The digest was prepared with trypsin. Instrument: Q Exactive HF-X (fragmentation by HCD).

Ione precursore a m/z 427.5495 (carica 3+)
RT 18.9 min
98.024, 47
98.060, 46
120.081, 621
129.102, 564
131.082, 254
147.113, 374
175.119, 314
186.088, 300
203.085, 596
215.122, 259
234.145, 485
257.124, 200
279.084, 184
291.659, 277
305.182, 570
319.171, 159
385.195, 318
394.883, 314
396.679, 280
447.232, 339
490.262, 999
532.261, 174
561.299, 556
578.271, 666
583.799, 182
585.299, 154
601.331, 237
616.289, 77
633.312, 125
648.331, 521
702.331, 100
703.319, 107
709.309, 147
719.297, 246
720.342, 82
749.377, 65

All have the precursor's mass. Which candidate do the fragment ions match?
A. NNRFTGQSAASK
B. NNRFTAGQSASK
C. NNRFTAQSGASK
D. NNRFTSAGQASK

Best fit: D
A count of matched b and y ions gives 9 for A, 9 for B, 9 for C and 12 for D.

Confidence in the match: almost certain
Ion assignments: 120.081 Imm-F; 129.102 y1-H2O; 147.113 y1; 186.088 GQ internal; 234.145 y2; 257.124 AGQ internal; 305.182 y3; 385.195 b3; 490.262 y5; 532.261 b4; 561.299 y6; 583.799 y11 2+; 616.289 b5-NH3; 633.312 b5; 648.331 y7; 702.331 b6-H2O; 703.319 b6-NH3; 720.342 b6; 749.377 y8